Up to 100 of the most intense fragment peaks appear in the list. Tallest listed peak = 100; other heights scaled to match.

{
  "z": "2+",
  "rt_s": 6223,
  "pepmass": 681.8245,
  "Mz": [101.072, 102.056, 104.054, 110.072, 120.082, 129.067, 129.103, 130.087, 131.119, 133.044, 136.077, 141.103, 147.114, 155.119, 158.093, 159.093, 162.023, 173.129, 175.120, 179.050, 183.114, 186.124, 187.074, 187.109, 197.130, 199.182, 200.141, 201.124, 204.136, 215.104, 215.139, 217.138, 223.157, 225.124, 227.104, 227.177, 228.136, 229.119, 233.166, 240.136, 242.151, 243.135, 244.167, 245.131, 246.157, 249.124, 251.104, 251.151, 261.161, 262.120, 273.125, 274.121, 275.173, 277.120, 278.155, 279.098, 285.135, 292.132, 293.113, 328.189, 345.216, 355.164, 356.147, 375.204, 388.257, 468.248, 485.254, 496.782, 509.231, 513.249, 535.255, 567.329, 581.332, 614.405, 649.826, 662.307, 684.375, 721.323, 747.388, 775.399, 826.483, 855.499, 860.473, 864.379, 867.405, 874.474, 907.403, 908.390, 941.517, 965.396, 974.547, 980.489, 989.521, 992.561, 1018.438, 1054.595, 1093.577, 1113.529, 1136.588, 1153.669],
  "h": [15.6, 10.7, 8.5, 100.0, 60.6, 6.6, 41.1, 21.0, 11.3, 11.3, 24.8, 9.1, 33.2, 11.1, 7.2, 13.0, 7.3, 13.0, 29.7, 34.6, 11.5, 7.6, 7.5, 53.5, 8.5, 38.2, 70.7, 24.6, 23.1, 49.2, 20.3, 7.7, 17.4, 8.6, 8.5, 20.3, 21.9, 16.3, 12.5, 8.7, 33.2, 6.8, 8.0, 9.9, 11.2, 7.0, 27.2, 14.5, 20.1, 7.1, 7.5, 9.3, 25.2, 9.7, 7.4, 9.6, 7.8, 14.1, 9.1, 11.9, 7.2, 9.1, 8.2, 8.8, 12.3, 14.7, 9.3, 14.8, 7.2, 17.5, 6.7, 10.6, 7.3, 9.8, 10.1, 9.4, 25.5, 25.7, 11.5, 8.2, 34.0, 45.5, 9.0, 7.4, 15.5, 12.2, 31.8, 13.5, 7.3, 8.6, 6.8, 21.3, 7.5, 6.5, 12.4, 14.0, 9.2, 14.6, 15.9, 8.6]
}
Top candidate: DVLQWGEEQMK, 0.99
Formula: C59H91N15O20S
Cleavages seen: 7 of 10
From protein: D-arabinitol 2-dehydrogenase [ribulose-forming] (ARD, A0A1D8PPB1)
Residues: 62-72
Order taken from the database: D1-V2, G6-E7, E8-Q9
Assignments:
187.109,a2
215.104,b2
129.103,y1-H2O
147.114,y1
907.403,y7
721.323,y6
130.087,y1-NH3
101.072,immonium Q
159.093,immonium W
1018.438,y8-NH3
328.189,b3
102.056,immonium E
104.054,immonium M
278.155,y2
509.231,y8-H2O++
535.255,y4

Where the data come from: Species: Candida albicans. Isolated mitochondria; filter-aided sample preparation with trypsin digestion on 30 kDa spin filters; LC-MS/MS on an LTQ Orbitrap Elite. The sample: material: isolated mitochondria; extract: FASP trypsin digest. Proteolytic enzyme: trypsin. Acquisition: HCD on LTQ Orbitrap Elite.